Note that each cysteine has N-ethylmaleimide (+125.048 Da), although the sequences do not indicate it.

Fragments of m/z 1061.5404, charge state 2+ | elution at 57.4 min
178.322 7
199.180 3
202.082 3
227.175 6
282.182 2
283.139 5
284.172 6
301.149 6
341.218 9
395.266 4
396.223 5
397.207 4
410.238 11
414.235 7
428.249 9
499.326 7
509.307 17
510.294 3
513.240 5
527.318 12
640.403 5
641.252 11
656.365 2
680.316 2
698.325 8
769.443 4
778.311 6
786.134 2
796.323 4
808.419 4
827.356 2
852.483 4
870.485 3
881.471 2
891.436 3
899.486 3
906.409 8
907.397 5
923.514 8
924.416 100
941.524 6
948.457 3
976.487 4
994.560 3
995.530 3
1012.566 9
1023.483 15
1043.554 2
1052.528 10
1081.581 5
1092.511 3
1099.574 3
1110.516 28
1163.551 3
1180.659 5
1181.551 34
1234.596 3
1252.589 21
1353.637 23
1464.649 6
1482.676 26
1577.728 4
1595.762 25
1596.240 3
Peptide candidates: {"LINSVIETAASVPEGQNDHK": "secure, 99%"}
Modifications: none | Chemical formula: C90H148N26O33 | Calculated monoisotopic mass: 2121.0702 Da | Precursor mass error: -1.9 ppm | Matched intensity: 87% | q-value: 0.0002 | Measured neutral mass: 2121.066 Da | Order taken from the database: G15-Q16, N17-D18, H19-K20
What each peak is:
- a2, 199.180
- int NS, 202.082
- b2, 227.175
- int NSV-18, 283.139
- y2, 284.172
- int NSV, 301.149
- b3, 341.218
- b4-18, 410.238
- int INSV, 414.235
- b4, 428.249
- a5, 499.326
- b5-18, 509.307
- b5-17, 510.294
- y4, 513.240
- b5, 527.318
- b6, 640.403
- int PEGQND, 641.252
- y6-18, 680.316
- y6, 698.325
- b7, 769.443
- y7, 827.356
- b8-18, 852.483
- b8, 870.485
- y17^2, 891.436
- y8-18, 906.409
- y8-17, 907.397
- b9-18, 923.514
- y8, 924.416
- b9, 941.524
- y18^2, 948.457
- b10-18, 994.560
- b10-17, 995.530
- b10, 1012.566
- y9, 1023.483
- parent-18^2, 1052.528
- b11-18, 1081.581
- y10-18, 1092.511
- y10, 1110.516
- y11-18, 1163.551
- b12-18, 1180.659
- y11, 1181.551
- y12, 1252.589
- y13, 1353.637
- y14, 1482.676
- y15, 1595.762

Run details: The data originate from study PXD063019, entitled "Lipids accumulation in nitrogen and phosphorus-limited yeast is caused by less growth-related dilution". The study covers Yarrowia lipolytica and Rhodotorula toruloides. The protease used was trypsin. Fragmentation type: HCD.